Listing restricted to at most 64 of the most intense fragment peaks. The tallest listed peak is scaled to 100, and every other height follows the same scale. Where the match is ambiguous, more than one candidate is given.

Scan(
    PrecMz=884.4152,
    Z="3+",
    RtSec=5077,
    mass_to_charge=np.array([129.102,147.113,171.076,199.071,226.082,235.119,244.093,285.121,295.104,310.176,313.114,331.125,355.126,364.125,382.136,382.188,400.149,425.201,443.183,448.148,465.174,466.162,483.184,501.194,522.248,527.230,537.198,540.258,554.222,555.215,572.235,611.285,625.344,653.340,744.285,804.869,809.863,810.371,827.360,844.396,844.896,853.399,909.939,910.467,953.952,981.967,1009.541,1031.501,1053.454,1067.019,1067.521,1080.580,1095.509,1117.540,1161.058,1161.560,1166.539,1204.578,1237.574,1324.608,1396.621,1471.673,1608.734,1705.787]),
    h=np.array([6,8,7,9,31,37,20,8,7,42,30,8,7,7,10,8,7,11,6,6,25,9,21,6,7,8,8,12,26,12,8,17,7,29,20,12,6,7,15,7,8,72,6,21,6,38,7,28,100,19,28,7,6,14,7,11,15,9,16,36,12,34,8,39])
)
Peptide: ENSSTAVGSIPHFSALPESEWDYK
Confidence: 99%
Modifications: none; Formula: C118H171N29O41; Calculated mass: 2650.2187 Da; Precursor mass error: +1.9 ppm; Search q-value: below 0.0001; Protein: Alpha-carbonic anhydrase domain-containing protein (TGME49_297070, S8FBC4); Organism: Toxoplasma gondii; Observed mass: 2650.224 Da
Labelled peaks: {"y8": 1053.454, "y14(2+)": 853.399, "y2": 310.176, "y14": 1705.787, "y17(2+)": 981.967, "internal PH": 235.119, "y11": 1324.608, "y12": 1471.673, "b2-18": 226.082, "b3-18": 313.114, "internal PHFSAL": 653.340, "y18(2+)": 1031.501, "y19(2+) isotope": 1067.521, "internal WDY": 465.174, "b2": 244.093, "internal PESEWD": 744.285, "y19(2+)": 1067.019, "y4": 611.285, "y10": 1237.574, "y9": 1166.539, "y6": 827.360, "y20(2+)": 1117.540, "y13(2+)": 804.869, "internal PHFSA": 540.258, "y3": 425.201, "y21(2+) isotope": 1161.560, "y22(2+)": 1204.578, "b6-18": 572.235, "y1": 147.113, "y13": 1608.734, "y14-18(2+) isotope": 844.896, "internal PHF": 382.188, "b3": 331.125, "y8(2+)": 527.230, "b4-18": 400.149, "y14-18(2+)": 844.396, "y21(2+)": 1161.058, "y1-18": 129.102, "b5-18": 501.194, "y15(2+)": 909.939}

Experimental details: Biological source: Toxoplasma gondii ME49. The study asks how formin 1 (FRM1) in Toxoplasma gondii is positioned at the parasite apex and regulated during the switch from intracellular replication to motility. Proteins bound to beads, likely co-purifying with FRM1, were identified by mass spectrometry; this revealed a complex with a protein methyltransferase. Sample details: strain: ME49; extract: in-gel tryptic digest. enzyme=trypsin. Instrument used: Orbitrap Eclipse.